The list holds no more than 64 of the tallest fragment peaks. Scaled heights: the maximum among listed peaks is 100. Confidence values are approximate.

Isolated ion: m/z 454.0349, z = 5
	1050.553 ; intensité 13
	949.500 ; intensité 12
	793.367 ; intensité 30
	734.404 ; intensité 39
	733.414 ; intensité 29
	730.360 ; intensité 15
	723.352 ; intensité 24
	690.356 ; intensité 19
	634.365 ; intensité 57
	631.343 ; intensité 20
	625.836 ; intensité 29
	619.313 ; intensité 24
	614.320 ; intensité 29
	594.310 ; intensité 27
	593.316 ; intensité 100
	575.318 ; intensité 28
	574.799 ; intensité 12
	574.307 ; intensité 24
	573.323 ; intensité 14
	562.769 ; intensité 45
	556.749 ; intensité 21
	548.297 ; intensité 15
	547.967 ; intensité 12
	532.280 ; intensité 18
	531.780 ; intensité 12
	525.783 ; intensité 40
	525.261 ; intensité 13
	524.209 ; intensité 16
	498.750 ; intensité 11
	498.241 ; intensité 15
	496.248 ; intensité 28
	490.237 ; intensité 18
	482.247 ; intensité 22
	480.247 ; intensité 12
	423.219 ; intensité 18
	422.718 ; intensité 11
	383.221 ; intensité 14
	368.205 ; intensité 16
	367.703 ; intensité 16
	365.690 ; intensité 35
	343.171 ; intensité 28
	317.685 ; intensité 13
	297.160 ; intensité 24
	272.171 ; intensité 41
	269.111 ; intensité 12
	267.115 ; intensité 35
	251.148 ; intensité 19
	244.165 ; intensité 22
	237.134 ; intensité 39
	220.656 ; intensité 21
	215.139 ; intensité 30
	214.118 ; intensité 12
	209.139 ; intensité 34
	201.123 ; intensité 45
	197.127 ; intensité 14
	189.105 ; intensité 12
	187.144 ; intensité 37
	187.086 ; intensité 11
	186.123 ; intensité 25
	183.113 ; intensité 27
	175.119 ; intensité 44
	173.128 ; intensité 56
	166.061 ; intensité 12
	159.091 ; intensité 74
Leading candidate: HVGDDTTRLEIWIHPSHPR (0.99)
Monoisotopic mass: 2265.1403 Da | Error: -1.0 ppm | Matched intensity: 32% | From protein: Telomerase-binding protein EST1A (SMG6, Q86US8) | Protein's organism: Homo sapiens | Precursor neutral mass: 2265.138 Da
Peak identities:
y1 175.119
y2 272.171
y5 593.316
y5++ 297.160
y6++ 365.690
y13+++ 547.967
b2 237.134
b5 524.209
b9++ 498.241
b10++ 562.769
b11++ 619.313
a2 209.139
W immonium 159.091
y13+++ isotope 548.297

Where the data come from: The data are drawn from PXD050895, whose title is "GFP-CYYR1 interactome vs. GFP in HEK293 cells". The biological source of the sample is Homo sapiens. The sample: strain: HEK293; material: cell lysate; extract: GFP-Trap affinity pull-down. The sample was digested using trypsin. Fragmentation was carried out by HCD, with Q Exactive HF-X as the instrument.